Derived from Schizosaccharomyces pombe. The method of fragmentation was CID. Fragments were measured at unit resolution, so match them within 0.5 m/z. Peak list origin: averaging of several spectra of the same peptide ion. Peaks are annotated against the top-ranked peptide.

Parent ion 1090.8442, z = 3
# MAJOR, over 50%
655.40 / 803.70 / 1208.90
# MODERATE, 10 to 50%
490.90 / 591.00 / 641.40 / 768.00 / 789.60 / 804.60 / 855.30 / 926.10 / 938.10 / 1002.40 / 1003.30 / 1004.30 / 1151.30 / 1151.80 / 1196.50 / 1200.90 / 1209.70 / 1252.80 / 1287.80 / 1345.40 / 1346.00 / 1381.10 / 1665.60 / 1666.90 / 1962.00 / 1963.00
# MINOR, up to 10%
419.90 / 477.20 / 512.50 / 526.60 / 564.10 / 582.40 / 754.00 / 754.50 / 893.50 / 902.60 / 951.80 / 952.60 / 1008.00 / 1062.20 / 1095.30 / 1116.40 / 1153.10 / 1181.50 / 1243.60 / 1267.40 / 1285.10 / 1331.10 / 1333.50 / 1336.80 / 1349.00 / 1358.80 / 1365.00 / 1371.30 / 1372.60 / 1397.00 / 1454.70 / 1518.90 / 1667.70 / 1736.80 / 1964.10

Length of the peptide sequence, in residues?
33 amino acid residues.

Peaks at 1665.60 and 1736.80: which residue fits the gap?
Gap 71.20: alanine (A), residue mass 71.04.

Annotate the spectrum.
{"855.30": "y8", "1196.50": "y11", "1267.40": "y12", "1665.60": "y16", "1736.80": "y17", "1962.00": "y19", "419.90": "b9^2", "490.90": "b11^2", "526.60": "b12^2", "591.00": "b13^2", "655.40": "b14^2", "512.50": "b16^3", "803.70": "b17^2", "902.60": "b19^2", "938.10": "b20^2", "1002.40": "b21^2", "1151.30": "b24^2", "1208.90": "b25^2", "1287.80": "b27^2", "1345.40": "b28^2", "1381.10": "b29^2", "1518.90": "b31^2", "564.10": "y5-H2O", "1365.00": "y27-H2O^2", "893.50": "b19-H2O^2", "952.60": "a11", "768.00": "b16^2 or y7"}

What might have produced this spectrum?
1. GPAAARASRAAAEEPQAPTAEAILDSADAM[+15.9949]ETD (confidence 99%)

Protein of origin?
Probable proteasome subunit alpha type-6 (SPAC6G10.04c, O14250), residues 240 to 272.

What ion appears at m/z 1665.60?
At m/z 1665.60 the ion is y16, which denotes the last 16 residues (PTAEAILDSADAMETD), charge 1+.

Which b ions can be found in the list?
b9, b11, b12, b13, b14, b16, b17, b19, b20, b21, b24, b25, b27, b28, b29 and b31.